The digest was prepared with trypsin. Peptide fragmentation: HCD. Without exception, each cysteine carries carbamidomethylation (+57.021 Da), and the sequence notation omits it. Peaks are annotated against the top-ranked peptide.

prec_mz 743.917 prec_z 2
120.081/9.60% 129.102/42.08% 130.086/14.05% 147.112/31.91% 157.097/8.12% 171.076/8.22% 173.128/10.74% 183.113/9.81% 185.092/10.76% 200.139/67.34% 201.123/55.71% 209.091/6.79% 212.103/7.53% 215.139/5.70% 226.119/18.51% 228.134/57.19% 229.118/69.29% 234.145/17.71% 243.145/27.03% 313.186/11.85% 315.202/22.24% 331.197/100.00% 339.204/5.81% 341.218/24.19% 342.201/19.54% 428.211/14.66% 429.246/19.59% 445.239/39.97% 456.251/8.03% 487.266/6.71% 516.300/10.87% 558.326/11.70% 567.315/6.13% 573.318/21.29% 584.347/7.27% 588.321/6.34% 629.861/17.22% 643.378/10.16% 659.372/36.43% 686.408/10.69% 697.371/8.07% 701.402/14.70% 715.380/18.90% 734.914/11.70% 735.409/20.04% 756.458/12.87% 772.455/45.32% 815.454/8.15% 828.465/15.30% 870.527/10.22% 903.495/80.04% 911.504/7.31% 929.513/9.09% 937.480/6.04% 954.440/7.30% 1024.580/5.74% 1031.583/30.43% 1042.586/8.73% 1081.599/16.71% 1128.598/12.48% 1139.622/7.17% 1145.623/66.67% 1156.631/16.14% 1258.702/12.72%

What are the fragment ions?
129.102 [y_1-H2O]; 130.086 [y_1-NH3]; 147.112 [y_1]; 157.097 [internal-PS-CO]; 185.092 [internal-PS]; 200.139 [internal-IN-CO]; 201.123 [a_2]; 212.103 [internal-NP]; 215.139 [internal-LT]; 228.134 [internal-IN]; 229.118 [b_2]; 234.145 [y_2]; 243.145 [internal-NK]; 313.186 [y_3-H2O]; 331.197 [y_3]; 341.218 [internal-LIN]; 342.201 [b_3]; 428.211 [y_4-NH3]; 445.239 [y_4]; 456.251 [b_4]; 487.266 [internal-INKM]; 516.300 [y_9(2+)]; 558.326 [y_5]; 567.315 [b_5-NH3]; 573.318 [y_10(2+)]; 584.347 [b_5]; 629.861 [y_11(2+)]; 659.372 [y_6]; 686.408 [y_12(2+)]; 697.371 [b_6-H2O]; 715.380 [b_6]; 734.914 [p-H2O(2+)]; 735.409 [p-NH3(2+)]; 772.455 [y_7]; 828.465 [b_7]; 903.495 [y_8]; 911.504 [b_8-H2O]; 929.513 [b_8]; 1024.580 [b_9-H2O]; 1031.583 [y_9]; 1042.586 [b_9]; 1128.598 [y_10-NH3]; 1139.622 [b_10-NH3]; 1145.623 [y_10]; 1156.631 [b_10]; 1258.702 [y_11]

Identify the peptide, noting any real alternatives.
DLINKMLTINPSK
Confidence: 99%
Also possible: none close

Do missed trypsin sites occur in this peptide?
1 (after K5).

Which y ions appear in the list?
y1, y2, y3, y4, y5, y6, y7, y8, y9, y10, y11 and y12.

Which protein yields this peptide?
Calcium/calmodulin-dependent protein kinase type II subunit alpha (CAMK2A, Q9UQM7), residues 246 to 258.

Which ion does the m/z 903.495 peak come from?
Peak at m/z 903.495, assigned y_8: the last 8 residues (MLTINPSK), charge 1+.